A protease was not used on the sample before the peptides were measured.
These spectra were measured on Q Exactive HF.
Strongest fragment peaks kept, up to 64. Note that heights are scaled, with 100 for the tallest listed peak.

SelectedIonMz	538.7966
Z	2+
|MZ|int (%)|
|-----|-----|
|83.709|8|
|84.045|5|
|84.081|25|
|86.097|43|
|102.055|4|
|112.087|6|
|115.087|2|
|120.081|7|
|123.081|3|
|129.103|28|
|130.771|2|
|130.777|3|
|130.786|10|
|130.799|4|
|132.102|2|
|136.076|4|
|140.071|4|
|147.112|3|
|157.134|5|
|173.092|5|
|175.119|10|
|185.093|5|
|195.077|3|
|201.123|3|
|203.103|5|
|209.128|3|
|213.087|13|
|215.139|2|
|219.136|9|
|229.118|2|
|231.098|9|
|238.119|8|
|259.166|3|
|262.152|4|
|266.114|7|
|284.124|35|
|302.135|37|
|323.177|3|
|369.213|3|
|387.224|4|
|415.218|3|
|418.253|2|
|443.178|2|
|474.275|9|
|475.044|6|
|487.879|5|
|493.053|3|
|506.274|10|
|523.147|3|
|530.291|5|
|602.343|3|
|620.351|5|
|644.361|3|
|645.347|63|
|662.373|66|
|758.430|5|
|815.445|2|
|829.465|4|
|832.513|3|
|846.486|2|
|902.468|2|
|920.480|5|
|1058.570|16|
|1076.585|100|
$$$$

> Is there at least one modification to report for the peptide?
No modification to report.

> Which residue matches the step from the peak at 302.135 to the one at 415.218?
Spacing 113.083 -> leucine or isoleucine (L/I), residue mass 113.084.

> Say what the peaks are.
175.12 (y(1)); 262.15 (y(2)); 418.25 (y(3)); 662.37 (y(5)); 846.49 (y(7)); 474.28 (y(8)++); 231.10 (b(2)); 302.14 (b(3)); 415.22 (b(4)); 815.45 (b(7)); 902.47 (b(8)); 644.36 (y(5)-H2O); 645.35 (y(5)-NH3); 323.18 (y(5)-NH3++); 758.43 (y(6)-NH3); 829.47 (y(7)-NH3); 213.09 (b(2)-H2O); 284.12 (b(3)-H2O); 102.06 (a(1)); 203.10 (a(2)); 387.22 (a(4)); 1076.59 (p); 173.09 (internal TA); 84.05 (immonium E-H2O); 86.10 (immonium L/I); 112.09 (immonium R-NH3); 120.08 (immonium F)

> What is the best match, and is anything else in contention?
- ETAIPFRSR | 0.99